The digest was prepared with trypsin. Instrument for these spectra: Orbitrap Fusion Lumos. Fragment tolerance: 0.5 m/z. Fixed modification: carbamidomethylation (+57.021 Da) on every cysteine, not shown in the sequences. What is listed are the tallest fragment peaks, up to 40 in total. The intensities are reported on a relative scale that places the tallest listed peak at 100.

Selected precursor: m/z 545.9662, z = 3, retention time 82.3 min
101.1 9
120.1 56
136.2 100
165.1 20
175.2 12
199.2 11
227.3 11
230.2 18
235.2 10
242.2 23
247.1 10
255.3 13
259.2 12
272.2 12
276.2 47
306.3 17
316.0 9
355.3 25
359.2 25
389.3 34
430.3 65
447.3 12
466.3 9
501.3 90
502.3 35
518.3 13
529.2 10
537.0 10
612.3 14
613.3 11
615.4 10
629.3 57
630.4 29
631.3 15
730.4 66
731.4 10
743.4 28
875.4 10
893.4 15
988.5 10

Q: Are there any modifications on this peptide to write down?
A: No modification to report.

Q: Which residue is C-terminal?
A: Residue: arginine (R).

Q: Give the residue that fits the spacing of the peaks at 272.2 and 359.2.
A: Observed 87.0, residue mass 87.0, matched to serine (S).

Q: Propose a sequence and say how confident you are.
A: FQLLQLYTQAASPR (near certain, 99%)

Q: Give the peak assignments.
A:
136.2: immonium Y
501.3: y5
730.4: y7
430.3: y4
629.3: y6
120.1: immonium F
276.2: b2
389.3: b3
743.4: b6
359.2: y3
893.4: y8
612.3: y6-NH3 or b5-H2O
255.3: y2-NH3
175.2: y1
259.2: b2-NH3
272.2: y2
447.3: y8²⁺
615.4: y11-H2O²⁺
875.4: y8-H2O

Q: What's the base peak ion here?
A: m/z: 136.2 | Ion: immonium Y | Description: the immonium ion of tyrosine

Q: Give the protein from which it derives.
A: Uncharacterized protein (SPN3US_0226, G5DEW9), residues 51 to 64.